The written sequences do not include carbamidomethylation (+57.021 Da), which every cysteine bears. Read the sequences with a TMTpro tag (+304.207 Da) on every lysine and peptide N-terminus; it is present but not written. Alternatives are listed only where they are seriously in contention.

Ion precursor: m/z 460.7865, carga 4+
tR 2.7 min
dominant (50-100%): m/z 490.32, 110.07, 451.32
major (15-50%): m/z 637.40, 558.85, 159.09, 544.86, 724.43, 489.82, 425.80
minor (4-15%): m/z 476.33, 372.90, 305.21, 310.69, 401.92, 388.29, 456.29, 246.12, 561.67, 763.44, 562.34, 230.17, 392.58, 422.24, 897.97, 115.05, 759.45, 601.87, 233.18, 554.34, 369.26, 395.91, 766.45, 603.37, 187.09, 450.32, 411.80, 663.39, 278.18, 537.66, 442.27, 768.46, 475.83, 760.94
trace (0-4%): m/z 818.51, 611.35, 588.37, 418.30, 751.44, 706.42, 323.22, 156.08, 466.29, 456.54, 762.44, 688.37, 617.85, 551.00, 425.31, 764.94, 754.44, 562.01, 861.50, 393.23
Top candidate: KLEHSWK - very high, 99%
Modified residues: only the fixed ones
Elemental formula: C67[13C]21H141N15[15N]6O20
Mass error: -1.1 ppm
Observed mass: 1839.117 Da
Peak identities:
- 110.07: H immonium
- 159.09: W immonium
- 305.21: tag ion
- 310.69: y2-NH3++
- 369.26: b1++
- 372.90: b4+++
- 401.92: b5+++
- 422.24: y4-H2O++
- 425.80: b2++
- 451.32: y1
- 456.29: p-H2O++++
- 456.54: p-NH3++++
- 490.32: b3++
- 558.85: b4++
- 637.40: y2
- 706.42: y3-H2O
- 724.43: y3
- 861.50: y4

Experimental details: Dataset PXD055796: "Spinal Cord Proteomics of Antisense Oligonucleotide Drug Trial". Sample from Homo sapiens. Experimental condition: run type: fraction series; material: spinal cord tissue; extract: high-pH reversed-phase peptide fraction; fraction: 25. Enzyme: trypsin. Spectra were recorded on Orbitrap Astral using HCD fragmentation.